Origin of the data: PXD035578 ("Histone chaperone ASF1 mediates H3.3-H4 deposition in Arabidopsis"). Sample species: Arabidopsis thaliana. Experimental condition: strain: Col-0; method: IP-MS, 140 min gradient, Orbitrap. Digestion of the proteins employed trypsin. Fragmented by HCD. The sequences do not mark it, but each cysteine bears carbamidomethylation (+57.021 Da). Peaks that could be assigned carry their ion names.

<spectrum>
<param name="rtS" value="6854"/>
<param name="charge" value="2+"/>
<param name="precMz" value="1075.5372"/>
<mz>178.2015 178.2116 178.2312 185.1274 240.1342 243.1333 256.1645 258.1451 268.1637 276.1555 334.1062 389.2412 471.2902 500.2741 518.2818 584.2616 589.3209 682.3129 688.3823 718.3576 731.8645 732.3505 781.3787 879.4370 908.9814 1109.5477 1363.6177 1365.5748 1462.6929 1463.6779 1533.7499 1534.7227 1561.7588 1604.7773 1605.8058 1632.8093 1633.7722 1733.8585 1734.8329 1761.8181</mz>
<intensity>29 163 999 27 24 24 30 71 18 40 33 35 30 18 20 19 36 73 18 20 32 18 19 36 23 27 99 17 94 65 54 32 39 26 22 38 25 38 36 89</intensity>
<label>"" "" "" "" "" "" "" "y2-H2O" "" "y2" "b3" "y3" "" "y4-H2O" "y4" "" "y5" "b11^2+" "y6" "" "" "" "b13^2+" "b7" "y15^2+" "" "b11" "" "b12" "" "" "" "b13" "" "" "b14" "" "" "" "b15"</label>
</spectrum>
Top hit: MSDLIYRPEEEVVAELEK (confidence 0.90)
PTMs: none; Molecular formula: C94H152N22O33S; Mass error: -0.7 ppm; Intensity explained: 31%; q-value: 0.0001; Protein's organism: Arabidopsis thaliana; Precursor neutral mass: 2149.060 Da; Residues whose order the peaks leave open: M1-D3, L4-R7, P8-E11, E17-K18